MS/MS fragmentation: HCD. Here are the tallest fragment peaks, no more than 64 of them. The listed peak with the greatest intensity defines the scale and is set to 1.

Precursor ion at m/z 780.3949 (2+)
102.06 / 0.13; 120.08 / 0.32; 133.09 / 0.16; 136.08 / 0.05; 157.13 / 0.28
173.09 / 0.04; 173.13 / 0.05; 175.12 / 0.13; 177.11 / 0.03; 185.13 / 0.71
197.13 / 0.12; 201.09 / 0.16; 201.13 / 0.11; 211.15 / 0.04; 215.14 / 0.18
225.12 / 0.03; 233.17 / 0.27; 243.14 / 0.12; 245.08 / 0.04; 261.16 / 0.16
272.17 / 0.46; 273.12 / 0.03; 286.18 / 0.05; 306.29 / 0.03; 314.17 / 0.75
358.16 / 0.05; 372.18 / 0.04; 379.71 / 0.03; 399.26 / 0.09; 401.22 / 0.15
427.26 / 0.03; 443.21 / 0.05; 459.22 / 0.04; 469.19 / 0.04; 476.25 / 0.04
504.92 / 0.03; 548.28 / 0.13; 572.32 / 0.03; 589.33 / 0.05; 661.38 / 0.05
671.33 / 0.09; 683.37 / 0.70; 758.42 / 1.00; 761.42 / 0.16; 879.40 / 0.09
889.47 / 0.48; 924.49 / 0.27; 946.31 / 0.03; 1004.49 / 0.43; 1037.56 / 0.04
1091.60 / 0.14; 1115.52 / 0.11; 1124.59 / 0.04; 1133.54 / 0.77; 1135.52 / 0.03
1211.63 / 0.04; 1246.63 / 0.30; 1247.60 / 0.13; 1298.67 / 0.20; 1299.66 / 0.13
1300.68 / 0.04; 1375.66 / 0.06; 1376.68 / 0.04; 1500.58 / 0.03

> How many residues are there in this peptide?
Length: 13 residues.

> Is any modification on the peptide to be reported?
No, there is none to report.

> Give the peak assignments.
y1 +R at 175.12 | y2 +P at 272.17 | y3 +E at 401.22 | y4 +F at 548.28 | y5 +L at 661.38 | y6 +P at 758.42 | y6(2+) at 379.71 | y7 +M at 889.47 | y8 +D at 1004.49 | y9 +E at 1133.54 | y10 +I at 1246.63 | y11 +E at 1375.66 | b2 +LA at 185.13 | b3 +E at 314.17 | b4 +I at 427.26 | b6 +ED at 671.33 | y9-H2O at 1115.52 | a2 at 157.13 | a3 at 286.18 | a4 at 399.26 | int. AE-CO at 173.09 | int. AE at 201.09 | int. PL at 211.15 | int. EI-CO at 215.14 | int. EI-H2O at 225.12 | int. LF-CO at 233.17 | int. EI at 243.14 | int. ED at 245.08 | int. LF at 261.16 | int. IED at 358.16 | int. EIE at 372.18 | imm. E at 102.06 | imm. F at 120.08

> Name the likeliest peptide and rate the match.
LAEIEDMPLFEPR
Probability correct: 90%

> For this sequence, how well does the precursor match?
The mass error is +3.3 ppm, as the calculated m/z is 780.3923.

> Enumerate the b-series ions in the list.
b2, b3, b4 and b6.